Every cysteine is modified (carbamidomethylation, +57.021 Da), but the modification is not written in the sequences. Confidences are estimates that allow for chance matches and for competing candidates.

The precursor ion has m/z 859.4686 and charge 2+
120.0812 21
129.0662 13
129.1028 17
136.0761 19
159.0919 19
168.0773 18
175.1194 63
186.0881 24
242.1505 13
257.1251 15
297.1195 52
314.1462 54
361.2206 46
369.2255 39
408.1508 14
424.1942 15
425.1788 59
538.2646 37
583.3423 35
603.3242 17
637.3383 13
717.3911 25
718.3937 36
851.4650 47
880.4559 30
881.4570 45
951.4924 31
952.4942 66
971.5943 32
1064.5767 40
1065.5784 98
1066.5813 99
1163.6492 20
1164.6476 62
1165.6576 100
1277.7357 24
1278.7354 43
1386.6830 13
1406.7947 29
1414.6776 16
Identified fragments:
175.1194	y1 +R
361.2206	y3 +SV
717.3911	y7
880.4559	y8 +Y
951.4924	y9 +A
1064.5767	y10 +L
1163.6492	y11 +V
186.0881	b2 +QG
314.1462	b3 +Q
168.0773	b2-H2O
297.1195	b3-NH3
424.1942	b4-H2O
425.1788	b4-NH3
538.2646	b5-NH3
637.3383	b6-NH3
242.1505	int GLA
136.0761	immonium Y
Potential peptides: {"QGQQLVLAYGLADSVR": "99%"}
PTMs: none
Theoretical neutral mass: 1716.9159 Da
Precursor mass error: +3.9 ppm
Explained intensity: 38%
Cleavages seen: 9 of 15
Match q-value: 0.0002
Source protein: Vitellogenin B (A0A4Y5R7W2)
Position in protein: 1156-1171
Neutral mass: 1716.923 Da

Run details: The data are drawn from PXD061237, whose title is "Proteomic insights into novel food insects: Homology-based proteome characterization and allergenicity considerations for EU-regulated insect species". Six edible insect species were profiled by nanoflow LC-MS/MS to build homology-based protein databases and detect allergens. The design compares species rather than treatments. The sample: material: dried whole insect powder. Peptides were generated by digestion with trypsin. Tandem mass spectra were obtained on Q Exactive HF.